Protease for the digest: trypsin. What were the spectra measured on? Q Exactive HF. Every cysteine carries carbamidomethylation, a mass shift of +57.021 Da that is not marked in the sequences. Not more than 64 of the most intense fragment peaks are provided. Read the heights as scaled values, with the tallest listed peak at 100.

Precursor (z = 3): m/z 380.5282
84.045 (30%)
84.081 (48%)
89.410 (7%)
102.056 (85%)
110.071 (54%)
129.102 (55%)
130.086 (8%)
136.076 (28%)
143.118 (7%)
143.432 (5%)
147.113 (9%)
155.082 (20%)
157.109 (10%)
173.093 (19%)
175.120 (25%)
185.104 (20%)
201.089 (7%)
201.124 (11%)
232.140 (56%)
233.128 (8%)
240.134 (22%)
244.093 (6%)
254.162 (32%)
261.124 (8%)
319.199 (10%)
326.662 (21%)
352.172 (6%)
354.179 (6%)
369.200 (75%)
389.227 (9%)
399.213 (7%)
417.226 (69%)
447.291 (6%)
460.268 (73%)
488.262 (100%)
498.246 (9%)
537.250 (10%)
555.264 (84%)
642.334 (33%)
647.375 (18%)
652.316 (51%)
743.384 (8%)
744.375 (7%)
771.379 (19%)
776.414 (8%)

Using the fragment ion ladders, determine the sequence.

Precursor m/z = 380.5282, charge = 3+, neutral mass = 1138.563 Da.

y ions: C-terminus first, starting mass water plus a proton (19.018):
y1 175.120: +156.102 = R
y2 232.140: +57.020 = G
y3 369.200: +137.060 = H
y4 498.246: +129.046 = E
y5 555.264: +57.018 = G
y6 652.316: +97.052 = P
Mass difference, last y ion to MH+: 487.25 = a stretch of undetermined residues

b-ion series, N-terminus onward, starting at 1.007 (a proton):
b2 254.162: +253.155 = a gap, perhaps P + R
b3 417.226: +163.064 = Y
b4 488.262: +71.036 = A
b6 642.334: +154.072 = a gap, perhaps G + P
b7 771.379: +129.045 = E
Spacing between the final b ion and MH+ minus water: 350.18 = a stretch of undetermined residues

Result: [253.155 Da]YAPGEHGR, incomplete where a mass is shown.

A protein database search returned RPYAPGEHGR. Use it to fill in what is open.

Gap 253.155 -> RP (253.154)
Total: 1138.563 Da calculated, 1138.563 Da from the precursor.

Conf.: 99%
Peak labels: 84.045 immonium E-H2O, 102.056 immonium E, 110.071 immonium H, 136.076 immonium Y, 155.082 internal PG, 157.109 y1-H2O, 175.120 y1, 185.104 y3^2, 232.140 y2, 233.128 internal PY-CO, 254.162 b2, 261.124 internal PY, 326.662 y6^2, 352.172 y3-NH3, 369.200 y3, 389.227 a3, 399.213 b3-H2O, 417.226 b3, 460.268 a4, 488.262 b4, 498.246 y4, 537.250 y5-H2O, 555.264 y5, 642.334 b6, 652.316 y6, 743.384 a7, 771.379 b7